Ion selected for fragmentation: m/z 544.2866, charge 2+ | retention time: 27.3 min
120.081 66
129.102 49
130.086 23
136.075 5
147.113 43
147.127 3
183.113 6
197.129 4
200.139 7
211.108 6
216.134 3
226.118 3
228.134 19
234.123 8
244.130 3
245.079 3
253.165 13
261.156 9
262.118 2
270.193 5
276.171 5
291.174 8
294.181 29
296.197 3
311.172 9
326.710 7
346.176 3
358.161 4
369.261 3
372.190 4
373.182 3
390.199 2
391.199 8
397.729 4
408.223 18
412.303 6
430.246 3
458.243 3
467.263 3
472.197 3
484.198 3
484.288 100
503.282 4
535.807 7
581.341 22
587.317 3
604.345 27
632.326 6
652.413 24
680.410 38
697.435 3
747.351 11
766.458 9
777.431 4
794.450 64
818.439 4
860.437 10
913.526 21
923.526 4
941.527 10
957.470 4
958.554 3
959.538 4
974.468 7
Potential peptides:
1) INIDELENK (99%)
Mods: none
Molecular formula: C46H78N12O18
Precursor mass error: +2.7 ppm
Intensity explained: 24%
Bond coverage: 7 of 8
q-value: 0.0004
Fragment annotation: y1-H2O = 129.102; y1 = 147.113; y1-NH3 = 130.086; b2 = 228.134; y6 = 747.351; y7 = 860.437; y2 = 261.156; a2 = 200.139; y5 = 632.326; b2-NH3 = 211.108; y4 = 503.282; y3-H2O = 372.190; y2-NH3 = 244.130; y3 = 390.199
Likely also present: LRVDPVNFK (2+, m/z 544.32): b2 = 270.193; y2 = 294.181; b3 = 369.261; y3 = 408.223; b4 = 484.288; b5 = 581.341; y5 = 604.345; b6 = 680.410; b7 = 794.450; y7 = 818.439

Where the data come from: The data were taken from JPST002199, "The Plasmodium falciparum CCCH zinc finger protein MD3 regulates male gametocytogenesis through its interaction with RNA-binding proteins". Conditions of this sample: organism: Plasmodium falciparum. The digestion used trypsin. Fragmentation | HCD.